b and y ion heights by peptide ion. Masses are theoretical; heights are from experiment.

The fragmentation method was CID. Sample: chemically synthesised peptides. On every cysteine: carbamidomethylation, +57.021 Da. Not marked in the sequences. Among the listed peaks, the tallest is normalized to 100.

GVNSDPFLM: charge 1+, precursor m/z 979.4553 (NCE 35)
358.172 4 b4
410.211 1 y3
473.199 4 b5
507.264 44 y4
570.252 1 b6
622.291 3 y5
709.323 2 y6
717.320 19 b7
823.365 6 y7
830.404 100 b8
922.434 1 y8

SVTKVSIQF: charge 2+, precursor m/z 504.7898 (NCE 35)
166.086 31 y1
187.108 32 b2
258.163 1 b5++
288.155 6 b3
294.145 23 y2
358.221 2 b7++
361.216 1 y6++
407.229 19 y3
411.740 4 y7++
416.250 10 b4
422.250 78 b8++
461.274 2 y8++
494.261 13 y4
515.319 13 b5
593.329 8 y5
602.351 19 b6
715.435 32 b7
721.424 7 y6
822.472 100 y7
843.493 82 b8

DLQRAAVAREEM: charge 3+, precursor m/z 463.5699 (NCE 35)
150.058 9 y1
229.118 8 b2
257.143 2 b4++
279.101 6 y2
292.661 12 b5++
318.145 6 y5++
328.180 51 b6++
357.177 2 b3
367.679 36 y6++
377.714 60 b7++
403.197 5 y7++
408.144 6 y3
413.233 34 b8++
438.716 2 y8++
491.283 10 b9++
513.278 8 b4
516.766 8 y9++
555.804 9 b10++
564.245 17 y4
580.796 63 y10++
584.315 7 b5
620.326 100 b11++
635.282 59 y5
637.338 7 y11++
655.352 28 b6
734.350 41 y6
754.421 5 b7
805.387 3 y7
825.458 1 b8
876.424 1 y8

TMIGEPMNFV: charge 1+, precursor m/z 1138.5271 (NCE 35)
346.180 1 b3
379.198 1 y3
403.201 1 b4
510.238 1 y4
532.244 2 b5
607.291 100 y5
629.296 2 b6
736.333 4 y6
760.337 8 b7
793.355 14 y7
874.380 14 b8
906.439 25 y8
1021.448 59 b9
1037.479 1 y9